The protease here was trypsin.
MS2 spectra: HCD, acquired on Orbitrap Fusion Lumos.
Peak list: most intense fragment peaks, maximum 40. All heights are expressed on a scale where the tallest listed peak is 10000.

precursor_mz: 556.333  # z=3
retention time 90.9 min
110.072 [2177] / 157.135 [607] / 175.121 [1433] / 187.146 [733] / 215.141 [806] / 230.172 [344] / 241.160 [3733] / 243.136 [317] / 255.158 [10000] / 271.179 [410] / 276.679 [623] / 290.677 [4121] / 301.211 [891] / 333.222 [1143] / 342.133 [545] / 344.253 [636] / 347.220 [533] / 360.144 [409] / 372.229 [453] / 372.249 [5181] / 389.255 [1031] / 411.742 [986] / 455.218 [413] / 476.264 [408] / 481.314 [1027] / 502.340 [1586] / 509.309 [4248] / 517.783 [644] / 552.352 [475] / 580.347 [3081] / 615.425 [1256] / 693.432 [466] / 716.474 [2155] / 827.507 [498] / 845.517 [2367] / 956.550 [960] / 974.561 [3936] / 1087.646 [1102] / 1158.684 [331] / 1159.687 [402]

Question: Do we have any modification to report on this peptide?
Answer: Yes, it carries a TMT 6/10/11-plex tag on the N-terminus.

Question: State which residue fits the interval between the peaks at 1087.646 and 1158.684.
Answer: The difference is 71.038, which corresponds to alanine (A), residue mass 71.037.

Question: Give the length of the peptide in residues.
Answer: It contains 13 residues.

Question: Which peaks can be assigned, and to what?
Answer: imm. H = 110.072 | y1 = 175.121 | int TL-CO = 187.146 | int TL = 215.141 | cleaved tag = 230.172 | int IE = 243.136 | b3++ = 255.158 | y2-NH3 = 271.179 | b4++ = 290.677 | b1 = 301.211 | int EET-H2O = 342.133 | a2 = 344.253 | b5++ = 347.220 | int EET = 360.144 | y3-NH3 = 372.229 | b2 = 372.249 | y3 = 389.255 | b6++ = 411.742 | b7++ = 476.264 | a3 = 481.314 | y4 = 502.340 | b3 = 509.309 | b8-H2O++ = 517.783 | a4 = 552.352 | b4 = 580.347 | y5 = 615.425 | b5 = 693.432 | y6 = 716.474 | y7-H2O = 827.507 | y7 = 845.517 | y8-H2O = 956.550 | y8 = 974.561 | y9 = 1087.646 | y10 = 1158.684 | y10 13C = 1159.687

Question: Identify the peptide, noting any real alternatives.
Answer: [TMT6plex]-AAHAIEETLITIR - 99%

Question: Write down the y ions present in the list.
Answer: y1, y3, y4, y5, y6, y7, y8, y9 and y10.

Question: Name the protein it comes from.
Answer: Amidohydrolase (Dhaf_4224, B8FUG1), residues 8 to 20.

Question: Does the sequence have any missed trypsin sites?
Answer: None present.

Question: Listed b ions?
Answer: b1, b2, b3, b4, b5, b6 and b7.